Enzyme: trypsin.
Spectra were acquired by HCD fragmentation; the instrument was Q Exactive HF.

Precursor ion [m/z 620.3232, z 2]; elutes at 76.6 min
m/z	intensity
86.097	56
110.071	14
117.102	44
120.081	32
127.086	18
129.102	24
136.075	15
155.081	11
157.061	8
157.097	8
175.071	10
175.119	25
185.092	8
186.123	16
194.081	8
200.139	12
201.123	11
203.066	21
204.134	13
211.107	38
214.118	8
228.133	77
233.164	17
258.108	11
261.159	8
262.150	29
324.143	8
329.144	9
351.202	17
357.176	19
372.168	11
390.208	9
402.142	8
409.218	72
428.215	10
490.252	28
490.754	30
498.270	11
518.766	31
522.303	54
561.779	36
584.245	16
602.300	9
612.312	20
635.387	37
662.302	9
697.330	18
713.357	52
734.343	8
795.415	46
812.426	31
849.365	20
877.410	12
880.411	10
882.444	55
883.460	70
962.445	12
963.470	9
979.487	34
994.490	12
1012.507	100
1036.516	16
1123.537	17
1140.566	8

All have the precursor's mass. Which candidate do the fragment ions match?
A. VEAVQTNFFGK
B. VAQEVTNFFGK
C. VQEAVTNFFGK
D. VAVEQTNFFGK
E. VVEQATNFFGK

C. Matched b and y ions per candidate: 7 for A, 9 for B, 13 for C, 7 for D and 7 for E.

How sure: confident
Peak assignments: 120.08: immonium F, 129.10: y1-18, 186.12: y2-18, 200.14: a2, 201.12: internal VT, 204.13: y2, 211.11: b2-17, 228.13: b2, 258.11: internal QE, 329.14: internal QEA, 351.20: y3, 357.18: b3, 428.22: b4, 498.27: y4, 561.78: y10-18(2+), 612.31: y5, 713.36: y6, 812.43: y7, 883.46: y8, 994.49: y9-18, 1012.51: y9, 1036.52: b9, 1123.54: y10-17, 1140.57: y10
Probable co-eluting peptide: SDGPSC(cam)LIFSR, 2+, precursor 619.80. Ions: 175.12: y1, 203.07: b2, 262.15: y2, 409.22: y3, 522.30: y4, 635.39: y5, 795.42: y6, 882.44: y7